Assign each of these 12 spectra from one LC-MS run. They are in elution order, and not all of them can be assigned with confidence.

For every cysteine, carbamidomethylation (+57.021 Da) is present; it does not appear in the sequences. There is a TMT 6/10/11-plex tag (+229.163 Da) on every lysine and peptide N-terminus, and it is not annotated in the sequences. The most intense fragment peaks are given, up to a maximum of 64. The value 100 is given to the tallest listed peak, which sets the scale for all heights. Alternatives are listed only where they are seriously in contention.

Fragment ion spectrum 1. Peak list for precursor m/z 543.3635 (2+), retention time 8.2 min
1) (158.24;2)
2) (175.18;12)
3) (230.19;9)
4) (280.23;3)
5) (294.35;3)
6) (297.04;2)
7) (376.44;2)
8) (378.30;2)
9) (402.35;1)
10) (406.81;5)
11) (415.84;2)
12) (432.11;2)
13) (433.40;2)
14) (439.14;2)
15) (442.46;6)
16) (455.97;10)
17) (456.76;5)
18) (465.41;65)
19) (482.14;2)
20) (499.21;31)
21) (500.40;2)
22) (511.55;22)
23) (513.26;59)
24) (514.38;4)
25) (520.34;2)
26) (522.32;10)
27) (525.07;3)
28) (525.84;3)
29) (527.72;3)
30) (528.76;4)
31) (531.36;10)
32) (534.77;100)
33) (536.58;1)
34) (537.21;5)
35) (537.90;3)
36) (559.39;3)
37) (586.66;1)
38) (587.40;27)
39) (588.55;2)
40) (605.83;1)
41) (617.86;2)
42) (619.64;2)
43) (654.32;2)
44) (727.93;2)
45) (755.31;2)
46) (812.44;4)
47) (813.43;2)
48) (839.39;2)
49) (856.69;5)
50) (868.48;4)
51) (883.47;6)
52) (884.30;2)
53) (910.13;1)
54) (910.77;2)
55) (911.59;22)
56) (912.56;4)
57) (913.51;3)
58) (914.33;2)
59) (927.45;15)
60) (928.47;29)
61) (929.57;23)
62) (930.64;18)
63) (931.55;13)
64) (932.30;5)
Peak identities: none
Putative peptide: no reliable match

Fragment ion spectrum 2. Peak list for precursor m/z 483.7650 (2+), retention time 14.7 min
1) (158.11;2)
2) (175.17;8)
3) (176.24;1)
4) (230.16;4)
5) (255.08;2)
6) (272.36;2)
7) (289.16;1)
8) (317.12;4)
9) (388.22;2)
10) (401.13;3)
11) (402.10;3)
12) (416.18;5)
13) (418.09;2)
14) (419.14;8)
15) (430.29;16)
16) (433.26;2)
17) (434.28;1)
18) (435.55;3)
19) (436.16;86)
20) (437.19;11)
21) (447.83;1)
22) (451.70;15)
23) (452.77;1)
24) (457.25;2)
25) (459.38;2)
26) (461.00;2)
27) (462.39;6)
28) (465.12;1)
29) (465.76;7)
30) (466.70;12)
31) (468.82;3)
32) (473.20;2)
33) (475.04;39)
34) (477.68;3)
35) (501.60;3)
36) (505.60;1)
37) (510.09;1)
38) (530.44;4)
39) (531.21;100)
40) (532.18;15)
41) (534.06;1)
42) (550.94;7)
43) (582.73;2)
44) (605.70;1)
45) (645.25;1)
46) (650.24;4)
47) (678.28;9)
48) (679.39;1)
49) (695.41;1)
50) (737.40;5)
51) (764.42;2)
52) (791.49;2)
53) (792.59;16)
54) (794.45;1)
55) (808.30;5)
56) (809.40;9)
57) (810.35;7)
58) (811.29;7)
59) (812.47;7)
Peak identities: 175.17: y1; 436.16: y4; 416.18: b2; 531.21: b3; 678.28: b4; 419.14: y4-NH3; 475.04: precursor-H2O²⁺; 437.19: y4 M+1; 532.18: b3 M+1; 679.39: b4 M+1
Putative peptide: VSDFGGR
Posterior probability: 45%
Not ruled out: other (confidence 55%)

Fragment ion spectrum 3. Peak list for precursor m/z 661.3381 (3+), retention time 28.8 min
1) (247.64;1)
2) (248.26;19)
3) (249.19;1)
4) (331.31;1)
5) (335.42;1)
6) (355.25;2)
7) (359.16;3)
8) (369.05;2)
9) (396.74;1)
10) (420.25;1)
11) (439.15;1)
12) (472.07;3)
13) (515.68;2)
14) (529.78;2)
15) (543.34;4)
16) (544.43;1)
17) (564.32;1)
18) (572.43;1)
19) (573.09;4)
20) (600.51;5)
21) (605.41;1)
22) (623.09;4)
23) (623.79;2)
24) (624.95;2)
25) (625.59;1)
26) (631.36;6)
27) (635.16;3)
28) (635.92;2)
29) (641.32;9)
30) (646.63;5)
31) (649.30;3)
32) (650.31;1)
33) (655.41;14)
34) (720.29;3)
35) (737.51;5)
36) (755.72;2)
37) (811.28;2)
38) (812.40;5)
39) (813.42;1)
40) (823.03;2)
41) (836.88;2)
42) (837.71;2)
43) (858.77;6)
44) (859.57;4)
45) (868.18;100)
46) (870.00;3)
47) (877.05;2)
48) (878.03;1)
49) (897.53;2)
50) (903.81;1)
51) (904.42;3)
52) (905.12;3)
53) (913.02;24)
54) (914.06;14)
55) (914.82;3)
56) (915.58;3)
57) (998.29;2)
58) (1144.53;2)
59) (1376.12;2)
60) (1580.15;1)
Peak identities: none
Putative peptide: not identified

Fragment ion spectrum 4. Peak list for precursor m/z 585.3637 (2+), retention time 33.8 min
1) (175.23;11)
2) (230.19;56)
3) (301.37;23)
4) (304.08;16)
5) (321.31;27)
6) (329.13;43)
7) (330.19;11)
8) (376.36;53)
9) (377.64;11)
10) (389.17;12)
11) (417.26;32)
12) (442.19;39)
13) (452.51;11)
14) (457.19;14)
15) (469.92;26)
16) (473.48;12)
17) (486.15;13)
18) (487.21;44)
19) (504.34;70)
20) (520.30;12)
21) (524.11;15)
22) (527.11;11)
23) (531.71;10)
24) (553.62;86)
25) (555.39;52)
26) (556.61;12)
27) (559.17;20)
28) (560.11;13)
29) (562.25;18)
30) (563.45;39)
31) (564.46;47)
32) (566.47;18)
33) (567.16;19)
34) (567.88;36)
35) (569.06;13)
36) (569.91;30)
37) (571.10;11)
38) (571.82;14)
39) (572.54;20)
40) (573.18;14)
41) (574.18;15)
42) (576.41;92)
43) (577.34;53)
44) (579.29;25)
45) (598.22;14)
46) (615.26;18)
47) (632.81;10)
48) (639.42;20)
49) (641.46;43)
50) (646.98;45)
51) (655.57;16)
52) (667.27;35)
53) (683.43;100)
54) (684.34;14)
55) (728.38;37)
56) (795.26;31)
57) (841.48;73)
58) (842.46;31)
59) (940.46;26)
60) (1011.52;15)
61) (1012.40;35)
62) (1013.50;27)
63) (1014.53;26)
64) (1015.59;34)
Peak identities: none
Putative peptide: none found

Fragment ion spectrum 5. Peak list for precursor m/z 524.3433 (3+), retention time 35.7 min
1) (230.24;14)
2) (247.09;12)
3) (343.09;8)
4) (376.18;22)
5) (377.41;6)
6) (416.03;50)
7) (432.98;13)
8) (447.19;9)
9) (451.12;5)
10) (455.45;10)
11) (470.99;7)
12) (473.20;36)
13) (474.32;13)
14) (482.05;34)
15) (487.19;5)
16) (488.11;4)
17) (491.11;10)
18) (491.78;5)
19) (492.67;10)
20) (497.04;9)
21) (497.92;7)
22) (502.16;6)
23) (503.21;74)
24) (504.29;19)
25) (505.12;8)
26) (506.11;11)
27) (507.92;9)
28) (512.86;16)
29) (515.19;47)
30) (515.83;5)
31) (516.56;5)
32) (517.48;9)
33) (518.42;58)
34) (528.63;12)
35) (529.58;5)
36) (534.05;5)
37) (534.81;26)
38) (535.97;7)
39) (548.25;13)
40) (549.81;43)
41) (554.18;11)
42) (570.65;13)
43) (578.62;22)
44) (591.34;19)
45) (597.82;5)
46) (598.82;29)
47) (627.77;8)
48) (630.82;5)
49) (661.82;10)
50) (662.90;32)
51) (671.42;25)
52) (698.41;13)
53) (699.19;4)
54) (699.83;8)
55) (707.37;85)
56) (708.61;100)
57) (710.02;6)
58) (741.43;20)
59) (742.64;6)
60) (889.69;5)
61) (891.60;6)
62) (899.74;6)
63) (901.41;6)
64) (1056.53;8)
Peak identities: 376.18: y1; 473.20: y2; 1056.53: y5; 528.63: y5²⁺; 578.62: y6²⁺; 627.77: y7²⁺; 515.19: b3; 741.43: b5; 549.81: b6²⁺; 598.82: b7²⁺; 487.19: a3; 416.03: b2 or y3²⁺; 518.42: precursor-H2O³⁺; 474.32: y2 M+1
Putative peptide: SVVPEKPK
Posterior probability: 85%
Not ruled out: other (confidence 15%)

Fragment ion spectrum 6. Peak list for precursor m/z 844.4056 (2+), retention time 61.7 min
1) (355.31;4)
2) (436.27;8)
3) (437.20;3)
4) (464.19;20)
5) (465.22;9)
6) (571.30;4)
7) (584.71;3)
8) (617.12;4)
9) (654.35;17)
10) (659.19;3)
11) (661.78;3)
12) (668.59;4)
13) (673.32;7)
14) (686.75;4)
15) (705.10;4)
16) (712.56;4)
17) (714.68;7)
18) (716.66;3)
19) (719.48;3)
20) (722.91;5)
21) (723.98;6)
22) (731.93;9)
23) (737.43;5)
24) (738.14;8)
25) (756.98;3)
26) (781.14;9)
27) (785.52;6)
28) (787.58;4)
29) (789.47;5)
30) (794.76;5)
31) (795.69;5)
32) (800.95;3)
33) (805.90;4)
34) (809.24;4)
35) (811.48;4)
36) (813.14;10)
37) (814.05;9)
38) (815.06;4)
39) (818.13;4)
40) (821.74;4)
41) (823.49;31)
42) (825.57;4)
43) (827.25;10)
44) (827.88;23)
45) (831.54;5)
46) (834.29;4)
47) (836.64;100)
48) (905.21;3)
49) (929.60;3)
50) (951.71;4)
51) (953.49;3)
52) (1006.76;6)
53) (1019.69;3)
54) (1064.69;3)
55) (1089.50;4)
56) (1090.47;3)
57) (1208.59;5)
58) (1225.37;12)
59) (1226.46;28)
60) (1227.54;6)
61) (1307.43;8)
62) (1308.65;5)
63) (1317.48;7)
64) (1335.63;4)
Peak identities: none
Putative peptide: unidentified

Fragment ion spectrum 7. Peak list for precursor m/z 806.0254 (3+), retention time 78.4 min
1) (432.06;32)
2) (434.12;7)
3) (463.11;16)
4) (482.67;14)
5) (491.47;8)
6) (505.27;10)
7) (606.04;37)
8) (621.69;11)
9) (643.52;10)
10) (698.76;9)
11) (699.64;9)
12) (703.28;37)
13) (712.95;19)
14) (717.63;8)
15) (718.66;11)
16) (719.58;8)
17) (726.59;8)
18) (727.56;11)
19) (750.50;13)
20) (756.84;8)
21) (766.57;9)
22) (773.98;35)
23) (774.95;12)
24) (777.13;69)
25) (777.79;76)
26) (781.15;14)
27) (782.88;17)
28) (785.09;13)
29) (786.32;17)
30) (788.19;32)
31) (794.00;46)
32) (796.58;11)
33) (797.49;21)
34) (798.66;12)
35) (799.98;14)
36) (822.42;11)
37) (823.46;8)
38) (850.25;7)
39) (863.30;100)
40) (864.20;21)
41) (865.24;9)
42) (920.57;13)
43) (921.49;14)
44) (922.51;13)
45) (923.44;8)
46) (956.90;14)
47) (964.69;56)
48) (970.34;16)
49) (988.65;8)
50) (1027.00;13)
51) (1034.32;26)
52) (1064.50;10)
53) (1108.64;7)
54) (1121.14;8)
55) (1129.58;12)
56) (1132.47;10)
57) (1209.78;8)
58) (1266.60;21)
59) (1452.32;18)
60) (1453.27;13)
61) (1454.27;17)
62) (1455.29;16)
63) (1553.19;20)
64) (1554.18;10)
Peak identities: 606.04: y5; 863.30: y7; 432.06: y7²⁺; 482.67: y8²⁺; 956.90: y16²⁺; 505.27: b2; 703.28: b4; 1064.50: b7; 1266.60: b9; 726.59: b10²⁺; 777.79: b11²⁺; 786.32: b5-H2O; 717.63: b10-H2O²⁺; 799.98: precursor-H2O³⁺; 864.20: y7 M+1
Putative peptide: DCVVTPYSDWTPCPSSCR
Posterior probability: 90%

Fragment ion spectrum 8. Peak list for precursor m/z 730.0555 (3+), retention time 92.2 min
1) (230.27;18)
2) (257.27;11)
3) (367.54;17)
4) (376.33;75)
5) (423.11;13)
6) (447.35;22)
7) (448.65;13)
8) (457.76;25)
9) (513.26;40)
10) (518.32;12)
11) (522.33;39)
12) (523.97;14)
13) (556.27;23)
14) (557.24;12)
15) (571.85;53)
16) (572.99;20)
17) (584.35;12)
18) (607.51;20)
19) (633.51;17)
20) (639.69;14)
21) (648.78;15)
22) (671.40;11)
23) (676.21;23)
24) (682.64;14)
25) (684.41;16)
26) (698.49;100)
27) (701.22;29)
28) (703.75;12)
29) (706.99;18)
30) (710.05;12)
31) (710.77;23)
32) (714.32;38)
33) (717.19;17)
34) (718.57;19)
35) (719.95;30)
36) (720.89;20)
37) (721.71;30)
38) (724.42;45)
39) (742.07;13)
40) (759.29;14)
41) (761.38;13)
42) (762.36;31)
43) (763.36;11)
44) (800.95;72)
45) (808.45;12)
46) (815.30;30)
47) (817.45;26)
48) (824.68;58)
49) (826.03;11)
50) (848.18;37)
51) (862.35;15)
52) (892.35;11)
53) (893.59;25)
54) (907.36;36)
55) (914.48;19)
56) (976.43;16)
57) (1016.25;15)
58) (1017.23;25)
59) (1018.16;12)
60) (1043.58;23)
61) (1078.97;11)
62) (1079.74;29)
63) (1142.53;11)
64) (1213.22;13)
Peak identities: none
Putative peptide: none found

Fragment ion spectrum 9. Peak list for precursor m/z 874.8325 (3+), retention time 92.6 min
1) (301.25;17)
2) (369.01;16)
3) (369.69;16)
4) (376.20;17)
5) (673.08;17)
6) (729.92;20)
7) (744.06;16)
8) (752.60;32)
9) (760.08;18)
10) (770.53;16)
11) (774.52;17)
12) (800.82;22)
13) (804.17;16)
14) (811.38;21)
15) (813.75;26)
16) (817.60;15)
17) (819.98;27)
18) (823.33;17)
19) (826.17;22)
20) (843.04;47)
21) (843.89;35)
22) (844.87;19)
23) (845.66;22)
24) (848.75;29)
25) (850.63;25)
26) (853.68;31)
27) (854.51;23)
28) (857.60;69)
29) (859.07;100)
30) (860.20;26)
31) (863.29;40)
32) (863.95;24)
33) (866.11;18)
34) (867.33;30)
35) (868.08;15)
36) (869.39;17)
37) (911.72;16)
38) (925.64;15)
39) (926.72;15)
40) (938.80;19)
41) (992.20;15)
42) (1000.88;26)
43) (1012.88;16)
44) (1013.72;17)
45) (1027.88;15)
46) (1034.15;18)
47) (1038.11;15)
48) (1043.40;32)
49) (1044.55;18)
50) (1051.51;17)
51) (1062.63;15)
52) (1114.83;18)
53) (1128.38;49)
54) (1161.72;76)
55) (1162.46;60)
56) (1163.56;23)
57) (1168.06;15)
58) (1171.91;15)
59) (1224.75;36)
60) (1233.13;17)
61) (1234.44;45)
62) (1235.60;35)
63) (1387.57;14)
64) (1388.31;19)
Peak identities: 369.01: y3; 938.80: y6; 1224.75: y9; 1161.72: y19²⁺; 301.25: b1; 752.60: b5; 867.33: b6; 843.04: b14²⁺
Putative peptide: APILQDCGSLNGTQIVKPPR
Posterior probability: 60%
Not ruled out: other (confidence 40%)

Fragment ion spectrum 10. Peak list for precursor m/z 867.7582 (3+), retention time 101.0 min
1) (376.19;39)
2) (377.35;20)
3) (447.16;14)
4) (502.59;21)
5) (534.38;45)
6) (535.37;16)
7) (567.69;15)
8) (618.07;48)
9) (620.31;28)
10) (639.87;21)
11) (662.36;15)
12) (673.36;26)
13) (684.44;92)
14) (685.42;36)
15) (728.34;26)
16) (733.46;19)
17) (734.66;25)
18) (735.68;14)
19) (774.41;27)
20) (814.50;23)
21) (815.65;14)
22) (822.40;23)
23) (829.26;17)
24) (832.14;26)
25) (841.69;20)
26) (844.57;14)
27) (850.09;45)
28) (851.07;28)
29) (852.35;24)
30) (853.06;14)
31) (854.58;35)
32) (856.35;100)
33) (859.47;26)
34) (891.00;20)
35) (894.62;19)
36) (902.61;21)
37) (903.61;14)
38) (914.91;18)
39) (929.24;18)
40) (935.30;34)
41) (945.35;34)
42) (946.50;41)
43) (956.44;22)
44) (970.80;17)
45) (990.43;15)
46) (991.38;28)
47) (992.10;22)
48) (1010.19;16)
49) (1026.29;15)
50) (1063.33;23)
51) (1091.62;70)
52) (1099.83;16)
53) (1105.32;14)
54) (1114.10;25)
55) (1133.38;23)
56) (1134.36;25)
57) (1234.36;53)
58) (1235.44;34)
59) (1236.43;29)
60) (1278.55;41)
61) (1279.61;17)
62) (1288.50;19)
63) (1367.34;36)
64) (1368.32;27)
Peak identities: 376.19: y1; 534.38: y3; 662.36: y4; 822.40: y5; 1367.34: y10; 684.44: y10²⁺; 734.66: y11²⁺; 894.62: y14²⁺; 945.35: b6; 1133.38: b8; 1234.36: b9; 970.80: b15²⁺; 1063.33: b17²⁺; 618.07: b3 or b9²⁺; 535.37: y3 M+1; 1235.44: b9 M+1; 1368.32: y10 M+1
Putative peptide: LQM[Oxidation]PVMGMTPADDFCQGTK
Posterior probability: 80%
Not ruled out: LQMPVM[Oxidation]GMTPADDFCQGTK (confidence 15%)
Too few site-determining ions to place the modification firmly.

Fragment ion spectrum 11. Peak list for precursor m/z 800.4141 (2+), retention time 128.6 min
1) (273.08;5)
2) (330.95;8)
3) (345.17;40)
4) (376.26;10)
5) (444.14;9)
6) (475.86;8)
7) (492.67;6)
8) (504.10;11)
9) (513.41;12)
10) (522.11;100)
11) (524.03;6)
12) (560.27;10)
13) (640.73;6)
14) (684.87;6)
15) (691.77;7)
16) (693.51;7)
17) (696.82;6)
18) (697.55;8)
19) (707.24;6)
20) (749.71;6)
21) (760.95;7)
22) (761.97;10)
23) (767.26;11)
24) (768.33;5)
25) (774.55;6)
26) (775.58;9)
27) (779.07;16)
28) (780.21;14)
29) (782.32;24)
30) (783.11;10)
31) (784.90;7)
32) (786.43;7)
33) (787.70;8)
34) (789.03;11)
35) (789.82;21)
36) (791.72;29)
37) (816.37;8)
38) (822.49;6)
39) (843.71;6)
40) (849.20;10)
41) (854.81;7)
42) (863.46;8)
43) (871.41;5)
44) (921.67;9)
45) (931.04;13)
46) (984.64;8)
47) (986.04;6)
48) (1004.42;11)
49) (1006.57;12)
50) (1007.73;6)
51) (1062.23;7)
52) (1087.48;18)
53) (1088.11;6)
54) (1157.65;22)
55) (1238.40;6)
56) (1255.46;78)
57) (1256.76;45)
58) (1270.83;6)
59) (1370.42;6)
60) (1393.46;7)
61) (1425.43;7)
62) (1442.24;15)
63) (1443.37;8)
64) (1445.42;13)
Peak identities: 1087.48: y8; 1255.46: y10; 345.17: b1; 513.41: b3; 871.41: b6; 984.64: b7
Putative peptide: DPAPFNLYMFR
Posterior probability: 65%
Not ruled out: other (confidence 35%)

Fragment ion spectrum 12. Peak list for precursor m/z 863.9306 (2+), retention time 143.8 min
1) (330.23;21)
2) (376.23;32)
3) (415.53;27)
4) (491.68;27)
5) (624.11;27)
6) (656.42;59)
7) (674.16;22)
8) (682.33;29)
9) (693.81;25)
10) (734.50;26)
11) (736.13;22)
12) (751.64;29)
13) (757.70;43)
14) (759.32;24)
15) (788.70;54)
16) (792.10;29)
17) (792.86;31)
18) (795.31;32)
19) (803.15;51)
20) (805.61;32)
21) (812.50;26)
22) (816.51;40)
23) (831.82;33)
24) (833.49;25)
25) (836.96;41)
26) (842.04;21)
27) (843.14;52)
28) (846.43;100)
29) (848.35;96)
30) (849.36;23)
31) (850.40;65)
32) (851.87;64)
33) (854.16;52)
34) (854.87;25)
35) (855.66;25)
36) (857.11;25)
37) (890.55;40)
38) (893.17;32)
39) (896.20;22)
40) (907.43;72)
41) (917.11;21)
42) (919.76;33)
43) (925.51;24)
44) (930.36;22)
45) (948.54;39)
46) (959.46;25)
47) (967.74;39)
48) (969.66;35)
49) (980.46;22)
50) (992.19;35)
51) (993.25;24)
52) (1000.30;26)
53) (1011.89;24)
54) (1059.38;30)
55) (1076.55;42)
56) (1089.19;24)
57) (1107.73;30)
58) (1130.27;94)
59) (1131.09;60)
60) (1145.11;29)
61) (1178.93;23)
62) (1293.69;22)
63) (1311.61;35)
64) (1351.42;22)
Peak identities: none
Putative peptide: none found

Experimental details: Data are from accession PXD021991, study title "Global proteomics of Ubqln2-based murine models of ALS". Organisms in this study: Homo sapiens and Mus musculus. The study asks how loss or mutation of the proteasome shuttle UBQLN2, linked to familial ALS/FTD, changes the proteome of mouse neural tissue. This dataset is one TMT10-plex of hippocampus from Ubqln2 knockout and wild-type littermate male mice. It was split into 12 high-pH reversed-phase fractions, each analysed by SPS-MS3. Sample details: material: hippocampus; tmt channels: Ubqln2 knockout and wild type littermates mixed; method: TMT10-plex SPS-MS3, Orbitrap Fusion; fraction: 2. Digest: trypsin. The peptide ions were fragmented by CID. MS2 resolution: low (0.5 m/z tolerance).